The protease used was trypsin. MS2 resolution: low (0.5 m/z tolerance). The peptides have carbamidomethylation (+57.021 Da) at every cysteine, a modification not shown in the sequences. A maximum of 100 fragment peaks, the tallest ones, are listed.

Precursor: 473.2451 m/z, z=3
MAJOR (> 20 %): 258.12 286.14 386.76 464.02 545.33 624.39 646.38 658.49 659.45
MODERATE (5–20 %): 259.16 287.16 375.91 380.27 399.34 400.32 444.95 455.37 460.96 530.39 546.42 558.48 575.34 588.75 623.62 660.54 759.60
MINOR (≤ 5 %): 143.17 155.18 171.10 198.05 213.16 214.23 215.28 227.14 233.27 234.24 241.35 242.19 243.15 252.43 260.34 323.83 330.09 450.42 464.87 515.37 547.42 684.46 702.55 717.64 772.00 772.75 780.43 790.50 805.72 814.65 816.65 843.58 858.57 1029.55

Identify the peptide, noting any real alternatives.
AVAFGEALENNFK(+8.01)
How sure: very high, 99%

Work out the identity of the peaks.
659.45 y5 | 624.39 y11^2+ | 646.38 b7 | 386.76 y6^2+ | 660.54 y5 13C | 530.39 y4 | 444.95 b9^2+ | 575.34 b6 | 380.27 b8^2+ | 588.75 y10^2+ | 623.62 b12-H2O^2+ | 399.34 y3-NH3 | 759.60 b8 | 330.09 y5^2+ | 515.37 y9^2+ | 171.10 b2 | 323.83 b7^2+ | 242.19 b3

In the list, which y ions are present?
y4, y5, y6, y9, y10 and y11.

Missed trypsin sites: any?
There are none.

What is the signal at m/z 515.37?
m/z 515.37 represents y9^2+, namely the last 9 residues (GEALENNFK), charge 2+.

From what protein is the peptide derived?
Serine hydroxymethyltransferase (glyA, A6QIV7), residues 267 to 279.